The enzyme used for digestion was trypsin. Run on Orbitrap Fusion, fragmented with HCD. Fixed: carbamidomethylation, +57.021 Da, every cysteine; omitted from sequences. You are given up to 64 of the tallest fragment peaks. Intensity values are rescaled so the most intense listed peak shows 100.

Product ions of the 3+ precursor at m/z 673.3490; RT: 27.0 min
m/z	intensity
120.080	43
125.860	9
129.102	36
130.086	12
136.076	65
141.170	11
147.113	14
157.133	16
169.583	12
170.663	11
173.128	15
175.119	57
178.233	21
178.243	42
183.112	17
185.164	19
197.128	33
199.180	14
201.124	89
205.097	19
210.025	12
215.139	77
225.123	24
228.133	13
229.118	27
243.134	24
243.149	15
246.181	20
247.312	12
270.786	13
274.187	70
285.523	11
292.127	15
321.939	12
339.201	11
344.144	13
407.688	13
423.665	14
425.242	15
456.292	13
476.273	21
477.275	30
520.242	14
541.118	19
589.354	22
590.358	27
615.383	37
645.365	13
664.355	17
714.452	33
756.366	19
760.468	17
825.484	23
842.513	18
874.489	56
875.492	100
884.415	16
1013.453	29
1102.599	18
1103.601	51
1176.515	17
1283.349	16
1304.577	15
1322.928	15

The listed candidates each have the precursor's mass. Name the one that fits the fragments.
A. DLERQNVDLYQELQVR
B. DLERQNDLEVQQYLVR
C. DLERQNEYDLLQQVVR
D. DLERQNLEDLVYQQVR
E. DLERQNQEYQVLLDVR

It is E, DLERQNQEYQVLLDVR. The matched b and y ions number 4 for A, 4 for B, 4 for C, 4 for D and 11 for E.

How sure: very strong, 99%
Identified fragments: 136.076 = immonium Y, 175.119 = y1, 201.124 = a2, 229.118 = b2, 274.187 = y2, 520.242 = internal-EYQV, 615.383 = y5, 714.452 = y6, 756.366 = b6, 825.484 = y7-17, 842.513 = y7, 884.415 = b7, 1013.453 = b8, 1176.515 = b9, 1304.577 = b10